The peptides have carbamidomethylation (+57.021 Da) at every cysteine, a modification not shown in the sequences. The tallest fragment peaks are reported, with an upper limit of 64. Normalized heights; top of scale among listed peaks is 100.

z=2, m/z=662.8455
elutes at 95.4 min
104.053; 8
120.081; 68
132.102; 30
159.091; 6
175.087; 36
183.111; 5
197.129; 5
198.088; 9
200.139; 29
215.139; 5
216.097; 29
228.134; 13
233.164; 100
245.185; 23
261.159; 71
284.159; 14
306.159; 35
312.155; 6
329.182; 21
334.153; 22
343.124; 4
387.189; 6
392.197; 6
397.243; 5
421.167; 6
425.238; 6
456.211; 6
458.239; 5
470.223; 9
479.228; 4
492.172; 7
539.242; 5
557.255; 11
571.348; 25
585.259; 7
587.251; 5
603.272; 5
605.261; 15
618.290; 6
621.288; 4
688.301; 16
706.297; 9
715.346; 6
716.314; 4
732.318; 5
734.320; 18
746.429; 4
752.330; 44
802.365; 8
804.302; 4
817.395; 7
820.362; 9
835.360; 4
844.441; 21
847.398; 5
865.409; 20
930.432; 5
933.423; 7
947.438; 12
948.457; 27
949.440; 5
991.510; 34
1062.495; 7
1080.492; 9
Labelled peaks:
| m/z | ion |
|---|---|
| 104.053 | immonium M |
| 120.081 | immonium F |
| 132.102 | y1 |
| 197.129 | int LT-H2O |
| 198.088 | int TN-H2O |
| 200.139 | int NI-CO |
| 215.139 | int LT |
| 216.097 | int TN |
| 228.134 | int NI |
| 233.164 | a2 |
| 245.185 | y2 |
| 261.159 | b2 |
| 329.182 | int LTN |
| 387.189 | int SGEL |
| 392.197 | b3 |
| 479.228 | b4 |
| 734.320 | b7-H2O |
| 752.330 | b7 |
| 847.398 | b8-H2O |
| 865.409 | b8 |
| 948.457 | b9-H2O |
| 1062.495 | b10-H2O |
| 1080.492 | b10 |
Top candidate: FLMSSGELTNIL (99%)
Elemental formula: C59H97N13O19S | Calculated mass: 1323.6744 Da | Mass error: +1.5 ppm | Protein: Rab GDP dissociation inhibitor (SMACR_01701, A0A8S9A132) | Protein's organism: Sordaria macrospora | Peptide ends: one end was not made by the enzyme

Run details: The origin of the sample is Sordaria macrospora. Experimental condition: strain: R19027 (wild type); genotype: wild type; genome: PRJNA391581; material: mycelium; time: 7 days; medium: BMM liquid medium; method: trypsin digestion, pH 8. Cleaved with trypsin.